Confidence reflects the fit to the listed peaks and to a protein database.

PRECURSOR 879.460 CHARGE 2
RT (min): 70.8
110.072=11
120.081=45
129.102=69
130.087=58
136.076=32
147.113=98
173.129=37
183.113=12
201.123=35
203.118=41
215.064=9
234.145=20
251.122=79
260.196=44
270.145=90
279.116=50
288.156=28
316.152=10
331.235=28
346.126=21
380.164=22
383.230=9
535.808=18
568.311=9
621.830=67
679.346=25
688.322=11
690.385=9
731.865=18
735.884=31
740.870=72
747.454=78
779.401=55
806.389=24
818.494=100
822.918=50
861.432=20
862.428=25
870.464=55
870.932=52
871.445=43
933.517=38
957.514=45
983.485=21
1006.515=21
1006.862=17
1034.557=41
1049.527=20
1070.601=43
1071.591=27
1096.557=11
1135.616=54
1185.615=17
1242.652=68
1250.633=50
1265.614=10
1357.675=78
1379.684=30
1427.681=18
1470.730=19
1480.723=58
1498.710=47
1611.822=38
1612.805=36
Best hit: LSSLDGDLSGRYYALK, probability 0.99
Mods: none
Bonds covered: 11 of 15
Source protein: Creatine kinase B-type (Ckb, Q04447)
Residues: 162-177
Specificity: one end was not made by the enzyme
Order not fixed by the main ion series: S9-Y13
Peak annotations:
110.072=11 (?)
120.081=45 (?)
129.102=69 (y1-H2O)
130.087=58 (y1-NH3)
136.076=32 (immonium Y)
147.113=98 (y1)
173.129=37 (a2)
183.113=12 (b2-H2O)
201.123=35 (b2)
203.118=41 (?)
215.064=9 (?)
234.145=20 (?)
251.122=79 (?)
260.196=44 (y2)
270.145=90 (b3-H2O)
279.116=50 (?)
288.156=28 (b3)
316.152=10 (internal SLD)
331.235=28 (y3)
346.126=21 (?)
380.164=22 (?)
383.230=9 (b4-H2O)
535.808=18 (y9 2+)
568.311=9 (?)
621.830=67 (y11 2+)
679.346=25 (y12 2+)
688.322=11 (b7)
690.385=9 (?)
731.865=18 (?)
735.884=31 (y13 2+)
740.870=72 (?)
747.454=78 (?)
779.401=55 (y14 2+)
806.389=24 (?)
818.494=100 (?)
822.918=50 (y15 2+)
861.432=20 (?)
862.428=25 (?)
870.464=55 (precursor-H2O 2+)
870.932=52 (?)
871.445=43 (?)
933.517=38 (?)
957.514=45 (y8)
983.485=21 (?)
1006.515=21 (?)
1006.862=17 (?)
1034.557=41 (?)
1049.527=20 (?)
1070.601=43 (y9)
1071.591=27 (?)
1096.557=11 (?)
1135.616=54 (?)
1185.615=17 (y10)
1242.652=68 (y11)
1250.633=50 (?)
1265.614=10 (?)
1357.675=78 (y12)
1379.684=30 (?)
1427.681=18 (b13)
1470.730=19 (a14)
1480.723=58 (b14-H2O)
1498.710=47 (b14)
1611.822=38 (b15)
1612.805=36 (?)

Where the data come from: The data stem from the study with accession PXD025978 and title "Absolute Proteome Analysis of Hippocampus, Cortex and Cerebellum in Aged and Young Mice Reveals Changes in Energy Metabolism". The sample material stems from Mus musculus. Sample details: strain: C57BL/10J; extract: SDS lysate, MED FASP LysC and trypsin digest. The peptides come from proteins digested with trypsin. Instrument: Q Exactive HF (fragmentation by HCD).